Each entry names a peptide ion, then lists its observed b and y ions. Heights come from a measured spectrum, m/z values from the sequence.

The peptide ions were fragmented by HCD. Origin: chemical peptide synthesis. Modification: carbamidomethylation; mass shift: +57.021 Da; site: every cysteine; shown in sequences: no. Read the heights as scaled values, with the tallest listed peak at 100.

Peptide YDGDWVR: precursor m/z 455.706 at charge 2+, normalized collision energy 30
175.119 24 "y1" / 274.187 17 "y2" / 279.098 9 "b2"
374.175 1 "y6^2+" / 460.267 31 "y3" / 575.294 7 "y4"
632.315 56 "y5" / 747.342 100 "y6"

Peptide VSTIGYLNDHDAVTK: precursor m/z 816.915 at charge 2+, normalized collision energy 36
147.113 34 "y1" / 187.108 31 "b2" / 248.160 79 "y2"
288.155 22 "b3" / 347.229 14 "y3" / 418.266 29 "y4"
450.215 8 "y8^2+" / 506.757 7 "y9^2+" / 533.293 39 "y5"
608.286 5 "b11^2+" / 616.799 19 "y11^2+" / 670.352 73 "y6"
767.381 11 "y14^2+" / 785.379 32 "y7" / 899.422 57 "y8"
1012.506 46 "y9" / 1100.537 5 "b10" / 1175.569 19 "y10"
1215.564 16 "b11" / 1232.591 100 "y11" / 1286.601 7 "b12"
1345.675 12 "y12"

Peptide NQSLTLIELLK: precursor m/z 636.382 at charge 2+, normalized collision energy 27
147.113 8 "y1" / 243.109 65 "b2" / 260.197 7 "y2"
330.141 13 "b3" / 373.281 7 "y3" / 443.225 2 "b4"
471.815 1 "y8^2+" / 502.324 17 "y4" / 544.273 2 "b5"
579.361 4 "y10^2+" / 615.408 19 "y5" / 728.492 20 "y6"
829.539 53 "y7" / 899.483 1 "b8" / 942.623 32 "y8"
1029.655 100 "y9" / 1157.714 1 "y10"